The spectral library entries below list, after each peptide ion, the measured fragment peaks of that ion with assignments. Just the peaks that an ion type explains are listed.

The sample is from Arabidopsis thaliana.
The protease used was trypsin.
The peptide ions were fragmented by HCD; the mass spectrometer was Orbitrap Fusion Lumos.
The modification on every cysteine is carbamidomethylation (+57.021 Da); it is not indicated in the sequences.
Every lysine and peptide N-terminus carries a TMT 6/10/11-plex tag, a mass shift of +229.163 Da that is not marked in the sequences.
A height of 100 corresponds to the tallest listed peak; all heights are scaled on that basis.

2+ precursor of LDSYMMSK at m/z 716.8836
mass=136.0760 | h=8 | assignment=imm. Y
mass=230.1704 | h=100 | assignment=whole tag
mass=315.2597 | h=15 | assignment=a1+
mass=343.2546 | h=22 | assignment=b1+
mass=376.2762 | h=48 | assignment=y1+
mass=458.2820 | h=46 | assignment=b2+
mass=463.3084 | h=16 | assignment=y2+
mass=545.3131 | h=13 | assignment=b3+
mass=594.3495 | h=14 | assignment=y3+
mass=680.3835 | h=6 | assignment=a4+
mass=707.8831 | h=9 | assignment=prec-H2O++
mass=708.3774 | h=30 | assignment=b4+
mass=725.3890 | h=20 | assignment=y4+
mass=839.4181 | h=24 | assignment=b5+
mass=888.4547 | h=11 | assignment=y5+
mass=970.4545 | h=16 | assignment=b6+
mass=975.4822 | h=31 | assignment=y6+
mass=1057.4872 | h=6 | assignment=b7+
mass=1090.5105 | h=20 | assignment=y7+
Estimated confidence: 99%